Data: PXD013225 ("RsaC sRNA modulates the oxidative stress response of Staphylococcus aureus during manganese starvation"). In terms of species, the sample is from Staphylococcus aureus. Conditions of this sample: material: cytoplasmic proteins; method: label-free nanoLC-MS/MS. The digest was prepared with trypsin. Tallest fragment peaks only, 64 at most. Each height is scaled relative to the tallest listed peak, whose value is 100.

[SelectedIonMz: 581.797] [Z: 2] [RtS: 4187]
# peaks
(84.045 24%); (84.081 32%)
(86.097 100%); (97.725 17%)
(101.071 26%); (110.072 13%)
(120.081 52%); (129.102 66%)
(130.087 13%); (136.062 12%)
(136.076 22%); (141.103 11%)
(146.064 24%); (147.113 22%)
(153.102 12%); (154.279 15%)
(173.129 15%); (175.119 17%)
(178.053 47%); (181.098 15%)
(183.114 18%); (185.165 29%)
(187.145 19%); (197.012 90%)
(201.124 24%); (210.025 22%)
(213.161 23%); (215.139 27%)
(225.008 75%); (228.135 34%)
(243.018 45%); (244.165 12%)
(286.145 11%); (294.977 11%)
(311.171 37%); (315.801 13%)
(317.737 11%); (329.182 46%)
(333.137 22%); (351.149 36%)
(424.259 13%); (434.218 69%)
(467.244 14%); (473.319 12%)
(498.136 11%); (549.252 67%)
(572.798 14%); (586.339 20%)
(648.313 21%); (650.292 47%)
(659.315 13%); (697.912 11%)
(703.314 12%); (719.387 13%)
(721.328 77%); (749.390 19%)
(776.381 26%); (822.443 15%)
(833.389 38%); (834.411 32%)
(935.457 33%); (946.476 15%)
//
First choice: GAVTIATN[Deamidated]MAGR (confident, 99%)
Calculated mass: 1161.5812 Da
From protein: Protein translocase subunit SecA 1 (secA1, Q99VM2)
Measured neutral mass: 1161.579 Da
Residues the ladder does not order: G1-V3, T7-N8, M9-G11
What each peak is:
- 86.097: Imm-L/I
- 721.328: y7
- 434.218: y4
- 650.292: y6
- 329.182: b4
- 311.171: b4-18
- 228.135: b3
- 935.457: y9
- 834.411: y8
- 101.071: a2
- 175.119: y1
- 572.798: p-18^2
- 424.259: b5-18
- 703.314: y7-18